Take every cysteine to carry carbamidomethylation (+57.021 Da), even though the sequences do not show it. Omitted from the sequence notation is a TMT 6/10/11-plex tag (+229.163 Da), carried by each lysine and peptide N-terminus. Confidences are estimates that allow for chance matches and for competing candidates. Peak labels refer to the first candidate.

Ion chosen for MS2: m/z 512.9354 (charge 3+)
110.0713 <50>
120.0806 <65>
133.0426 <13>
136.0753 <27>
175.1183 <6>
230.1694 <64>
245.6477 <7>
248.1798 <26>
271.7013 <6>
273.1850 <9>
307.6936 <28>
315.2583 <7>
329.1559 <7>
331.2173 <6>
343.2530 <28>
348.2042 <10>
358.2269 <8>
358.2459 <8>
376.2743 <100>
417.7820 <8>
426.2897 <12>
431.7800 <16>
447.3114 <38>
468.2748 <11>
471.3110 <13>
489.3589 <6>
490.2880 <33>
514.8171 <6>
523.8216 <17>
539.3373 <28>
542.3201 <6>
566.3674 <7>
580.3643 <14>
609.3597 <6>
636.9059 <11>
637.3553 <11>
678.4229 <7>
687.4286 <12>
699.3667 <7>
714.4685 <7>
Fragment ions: y_1 +K at 376.2743 | y_2 +Y at 539.3373 | y_3 +C at 699.3667 | b_1 +L at 343.2530 | b_2 +M[Oxidation] at 490.2880 | b_3 +F at 637.3553 | b_2-CH4SO at 426.2897 | a_1 at 315.2583 | a_3 at 609.3597 | imm F at 120.0806 | imm C(cam) at 133.0426 | imm Y at 136.0753 | tag ion at 230.1694
Peptide: LM[Oxidation]FSNCYK (confident, 99%)
PTMs: oxidation on M2
Elemental formula: C63[13C]8H111N13[15N]2O18S2
Theoretical neutral mass: 1535.7882 Da
Precursor mass error: -2.5 ppm
Cleavages seen: 6 of 7
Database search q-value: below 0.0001
Observed mass: 1535.784 Da

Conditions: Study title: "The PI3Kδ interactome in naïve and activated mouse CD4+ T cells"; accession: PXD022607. Organism: Mus musculus. Sample conditions: material: CD4+ T cell blasts; extract: streptavidin affinity purification; mixed: p110δ-AviTag vs control pull-down, unstimulated vs TCR-stimulated. Peptides were produced with trypsin as the protease. MS2 spectra: HCD, acquired on Q Exactive Plus.